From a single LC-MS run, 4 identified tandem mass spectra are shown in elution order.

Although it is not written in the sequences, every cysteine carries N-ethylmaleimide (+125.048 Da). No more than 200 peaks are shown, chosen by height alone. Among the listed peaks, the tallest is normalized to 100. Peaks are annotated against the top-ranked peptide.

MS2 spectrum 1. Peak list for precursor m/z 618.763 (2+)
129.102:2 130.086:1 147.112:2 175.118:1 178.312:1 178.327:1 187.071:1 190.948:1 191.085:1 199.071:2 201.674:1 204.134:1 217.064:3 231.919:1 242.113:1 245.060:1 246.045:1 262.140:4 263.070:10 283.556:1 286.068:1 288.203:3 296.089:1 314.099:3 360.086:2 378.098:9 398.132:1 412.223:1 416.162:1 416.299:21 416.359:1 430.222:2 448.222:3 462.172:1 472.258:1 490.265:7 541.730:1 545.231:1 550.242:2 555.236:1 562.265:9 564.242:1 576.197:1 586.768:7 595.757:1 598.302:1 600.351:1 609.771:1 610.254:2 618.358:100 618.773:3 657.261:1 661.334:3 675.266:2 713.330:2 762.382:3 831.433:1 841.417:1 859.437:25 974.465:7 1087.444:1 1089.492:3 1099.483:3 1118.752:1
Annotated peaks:
y7	859.44
b2	263.07
b3	378.10
y4	562.27
y8	974.47
precursor-CH4SO^2+	586.77
y2	262.14
y5	661.33
y6	762.38
b3-CH4SO	314.10
y3	448.22
y9	1089.49
precursor-NH3^2+	610.25
b3-H2O	360.09
y1	147.11
y1-H2O	129.10
y7^2+	430.22
b6	675.27
b2-CH4SO	199.07
int(PTVNWD)	713.33
b6-H2O	657.26
y1-NH3	130.09
b2-H2O	245.06
int(PTVNW)	598.30
y7-H2O	841.42
int(PTVN)	412.22
y4-NH3	545.23
b5	576.20
Sequence: M[Oxidation]DDPTVNWDK
Est. probability: 0.99

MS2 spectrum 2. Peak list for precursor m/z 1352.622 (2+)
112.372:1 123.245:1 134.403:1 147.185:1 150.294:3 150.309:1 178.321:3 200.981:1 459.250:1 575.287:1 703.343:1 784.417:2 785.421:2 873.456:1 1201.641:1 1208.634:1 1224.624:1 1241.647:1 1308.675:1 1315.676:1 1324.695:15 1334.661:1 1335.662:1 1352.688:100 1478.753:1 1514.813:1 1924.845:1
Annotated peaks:
y7	703.34
y15	1478.75
y9	873.46
y13	1201.64
y14	1315.68
y5	575.29
Sequence: YTQSNSVCFAYNGGTIGLGAGQQSR
Est. probability: 0.90

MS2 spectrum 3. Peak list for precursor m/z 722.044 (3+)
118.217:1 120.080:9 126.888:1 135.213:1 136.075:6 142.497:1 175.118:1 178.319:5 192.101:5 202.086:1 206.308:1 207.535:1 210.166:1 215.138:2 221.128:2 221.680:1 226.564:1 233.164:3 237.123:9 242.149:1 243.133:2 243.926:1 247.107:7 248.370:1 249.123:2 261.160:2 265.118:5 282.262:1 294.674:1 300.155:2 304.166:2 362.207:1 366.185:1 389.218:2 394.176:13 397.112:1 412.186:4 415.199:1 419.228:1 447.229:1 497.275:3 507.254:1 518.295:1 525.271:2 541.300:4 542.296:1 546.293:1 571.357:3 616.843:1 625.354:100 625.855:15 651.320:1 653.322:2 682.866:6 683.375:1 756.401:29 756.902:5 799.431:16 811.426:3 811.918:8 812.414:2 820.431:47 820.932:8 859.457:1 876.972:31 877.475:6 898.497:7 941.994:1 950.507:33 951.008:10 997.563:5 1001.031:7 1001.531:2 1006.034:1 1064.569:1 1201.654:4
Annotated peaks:
y12^2+	625.35
y15^2+	820.43
y17^2+	950.51
y16^2+	876.97
y14^2+	756.40
y12^2+ isotope	625.86
b3-H2O	394.18
y17^2+ isotope	951.01
imm(F)	120.08
a2	237.12
y15-NH3^2+	811.92
y15^2+ isotope	820.93
y18^2+	1001.03
b2-H2O	247.11
y16^2+ isotope	877.48
y13^2+	682.87
imm(Y)	136.08
y14^2+ isotope	756.90
b2	265.12
b3	412.19
int(FL-CO)	233.16
y5	571.36
y8-NH3	811.43
a4	497.28
b4	525.27
int(FLQ)	389.22
int(TF-CO)	221.13
int(TF)	249.12
y15-NH3^2+ isotope	812.41
b5	653.32
y18^2+ isotope	1001.53
int(FL)	261.16
int(LQ)	242.15
y17-NH3^2+	941.99
y12-NH3^2+	616.84
y1	175.12
int(TFL)	362.21
Sequence: YTFLQFDPAPRAGEPLVSR
Est. probability: 0.99
Further peaks fit a co-eluting peptide: LEGFVVPVEAVER/2 at m/z 722.40, with b2 243.13, b3 300.16, b5 546.29, y7 799.43, y8 898.50, y9 997.56, y11 1201.65

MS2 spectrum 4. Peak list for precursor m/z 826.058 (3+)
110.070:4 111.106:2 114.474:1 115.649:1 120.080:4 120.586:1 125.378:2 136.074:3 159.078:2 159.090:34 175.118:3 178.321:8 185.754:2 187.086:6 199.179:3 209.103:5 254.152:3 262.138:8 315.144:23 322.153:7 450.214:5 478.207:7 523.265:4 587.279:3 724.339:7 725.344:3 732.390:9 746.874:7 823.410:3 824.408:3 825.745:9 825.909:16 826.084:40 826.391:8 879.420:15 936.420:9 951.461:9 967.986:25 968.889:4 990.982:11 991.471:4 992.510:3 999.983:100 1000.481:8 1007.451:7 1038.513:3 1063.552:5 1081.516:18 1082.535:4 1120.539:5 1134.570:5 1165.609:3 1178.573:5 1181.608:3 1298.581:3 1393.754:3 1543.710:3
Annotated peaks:
y19^2+	999.98
imm(W)	159.09
y19-CH4SO^2+	967.99
b3	315.14
y20^2+	1081.52
y8	879.42
y19-H2O^2+	990.98
y7	732.39
y18^2+	951.46
y19^2+ isotope	1000.48
y2	262.14
b4	478.21
a4	450.21
y11	1178.57
y10	1063.55
imm(H)	110.07
y10-H2O^2+	523.27
imm(F)	120.08
y19-NH3^2+	991.47
imm(Y)	136.07
y9	992.51
b12	1298.58
Sequence: GAWYPPGHGDLFDAIM[Oxidation]NSGLVDK
Est. probability: 0.90

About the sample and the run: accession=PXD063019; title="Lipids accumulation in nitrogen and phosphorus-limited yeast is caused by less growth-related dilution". Species listed for the study: Yarrowia lipolytica and Rhodotorula toruloides. Recorded for this sample: strain: IFO0880; material: cells; method: label-free data-dependent acquisition, Orbitrap Fusion Lumos. Digestion of the proteins employed trypsin. MS2 fragmentation method: HCD.